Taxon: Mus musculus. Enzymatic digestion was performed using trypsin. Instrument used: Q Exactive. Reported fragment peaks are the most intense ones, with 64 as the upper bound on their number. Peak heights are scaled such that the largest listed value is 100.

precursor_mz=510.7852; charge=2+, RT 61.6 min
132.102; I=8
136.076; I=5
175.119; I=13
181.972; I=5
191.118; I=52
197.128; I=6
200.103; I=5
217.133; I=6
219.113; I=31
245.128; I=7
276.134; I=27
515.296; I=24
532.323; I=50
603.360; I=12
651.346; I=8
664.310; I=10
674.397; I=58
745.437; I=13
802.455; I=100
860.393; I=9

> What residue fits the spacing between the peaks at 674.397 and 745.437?
The separation is 71.040, consistent with alanine (A) at residue mass 71.037.

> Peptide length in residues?
Residue count: 10.

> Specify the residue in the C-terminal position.
R (arginine).

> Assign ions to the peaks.
175.119 -> y1 +R, 532.323 -> y4 +PFL, 603.360 -> y5 +A, 674.397 -> y6 +A, 745.437 -> y7 +A, 802.455 -> y8 +G, 219.113 -> b2 +AF, 276.134 -> b3 +G, 515.296 -> y4-NH3, 191.118 -> a2, 200.103 -> int GAA, 217.133 -> int PF-CO, 245.128 -> int PF

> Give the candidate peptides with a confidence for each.
AFGAAAPFLR
Certainty: 99%

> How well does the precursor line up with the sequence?
By calculation the m/z is 510.7849, which means an error of +0.6 ppm.

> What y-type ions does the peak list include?
y1, y4, y5, y6, y7 and y8.

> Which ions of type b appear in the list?
b2 and b3.

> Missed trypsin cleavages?
No missed cleavages.